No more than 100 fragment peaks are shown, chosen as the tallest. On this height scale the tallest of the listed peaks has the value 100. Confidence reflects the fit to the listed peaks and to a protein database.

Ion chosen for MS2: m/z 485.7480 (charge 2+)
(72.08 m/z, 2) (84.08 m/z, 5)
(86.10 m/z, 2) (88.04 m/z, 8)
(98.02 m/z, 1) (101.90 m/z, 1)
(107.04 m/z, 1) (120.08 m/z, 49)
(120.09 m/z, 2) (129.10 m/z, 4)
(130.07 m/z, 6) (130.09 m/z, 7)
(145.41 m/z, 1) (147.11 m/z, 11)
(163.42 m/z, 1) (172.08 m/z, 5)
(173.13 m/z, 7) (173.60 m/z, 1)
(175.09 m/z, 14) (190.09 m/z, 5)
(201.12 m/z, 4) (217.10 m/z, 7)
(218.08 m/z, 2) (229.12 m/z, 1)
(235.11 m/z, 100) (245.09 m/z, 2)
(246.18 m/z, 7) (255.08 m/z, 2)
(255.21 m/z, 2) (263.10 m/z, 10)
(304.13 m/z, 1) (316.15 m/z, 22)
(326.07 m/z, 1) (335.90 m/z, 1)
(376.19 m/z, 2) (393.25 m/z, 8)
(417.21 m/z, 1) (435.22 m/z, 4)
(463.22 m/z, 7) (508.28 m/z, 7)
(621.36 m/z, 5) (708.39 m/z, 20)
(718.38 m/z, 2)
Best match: DFSLDFVK - very high
Monoisotopic mass: 969.4807 Da | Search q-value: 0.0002 | Protein: Elongation factor Ts (tsf, P55975) | Organism: Helicobacter pylori | Measured neutral mass: 969.481 Da
Peak annotations: 72.08 is immonium V; 84.08 is immonium K-NH3; 86.10 is immonium L/I; 88.04 is a1; 120.08 is immonium F; 129.10 is y1-H2O; 130.09 is y1-NH3; 147.11 is y1; 173.13 is SL-CO internal; 201.12 is SL internal; 229.12 is LD internal; 235.11 is a2; 245.09 is b2-H2O; 246.18 is y2; 263.10 is b2; 316.15 is SLD internal; 376.19 is LDF internal; 393.25 is y3; 435.22 is a4; 463.22 is b4; 508.28 is y4; 621.36 is y5; 708.39 is y6

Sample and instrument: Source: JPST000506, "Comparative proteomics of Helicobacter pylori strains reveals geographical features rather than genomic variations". Experimental condition: organism: Helicobacter pylori. Peptides were produced with trypsin as the protease.